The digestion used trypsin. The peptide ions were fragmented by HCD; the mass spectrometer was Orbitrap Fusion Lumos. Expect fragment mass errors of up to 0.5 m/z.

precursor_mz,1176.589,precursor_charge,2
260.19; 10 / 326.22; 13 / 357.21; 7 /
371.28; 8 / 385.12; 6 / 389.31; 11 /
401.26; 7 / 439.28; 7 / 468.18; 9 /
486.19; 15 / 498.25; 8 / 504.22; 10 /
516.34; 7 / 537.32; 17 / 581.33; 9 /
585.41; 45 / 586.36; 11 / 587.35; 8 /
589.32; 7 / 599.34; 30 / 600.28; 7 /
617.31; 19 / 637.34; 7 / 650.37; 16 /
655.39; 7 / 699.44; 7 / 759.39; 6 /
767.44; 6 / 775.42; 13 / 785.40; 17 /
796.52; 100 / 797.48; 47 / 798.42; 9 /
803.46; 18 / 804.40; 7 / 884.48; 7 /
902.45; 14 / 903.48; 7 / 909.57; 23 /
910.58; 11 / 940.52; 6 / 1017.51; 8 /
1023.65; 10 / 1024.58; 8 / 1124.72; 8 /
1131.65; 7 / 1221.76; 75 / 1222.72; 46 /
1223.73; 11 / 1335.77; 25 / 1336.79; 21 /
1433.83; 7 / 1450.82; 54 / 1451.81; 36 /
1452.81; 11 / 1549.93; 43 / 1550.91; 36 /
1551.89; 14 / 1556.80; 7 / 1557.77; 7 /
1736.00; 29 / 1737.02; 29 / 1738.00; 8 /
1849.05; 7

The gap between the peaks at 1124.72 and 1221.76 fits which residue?
The match is proline (P): gap 97.04, residue mass 97.05.

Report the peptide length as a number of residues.
A total of 21 residues.

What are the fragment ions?
y2 (260.19), y3 (389.31), y5 (585.41), y6 (699.44), y7 (796.52), y8 (909.57), y9 (1023.65), y10 (1124.72), y11 (1221.76), y12 (1335.77), y13 (1450.82), y14 (1549.93), y15 (1736.00), y16 (1849.05), b5 (504.22), b6 (617.31), b7 (803.46), b8 (902.45), b9 (1017.51), b10 (1131.65), b14 (1556.80), y3-H2O (371.28), y13-NH3 (1433.83), b4-H2O (357.21), b5-H2O (486.19), b6-H2O (599.34), b7-H2O (785.40), b8-H2O (884.48), a6 (589.32), a7 (775.42), y5 isotope (586.36), y7 isotope (797.48), b7 isotope (804.40), b8 isotope (903.48), y8 isotope (910.58), y9 isotope (1024.58), y11 isotope (1222.72), y12 isotope (1336.79), y13 isotope (1451.81), y14 isotope (1550.91), b14 isotope (1557.77), y15 isotope (1737.02)

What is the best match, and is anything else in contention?
  TDGTELWVDNPTNLPNPVEIK, 99%

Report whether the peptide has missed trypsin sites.
None.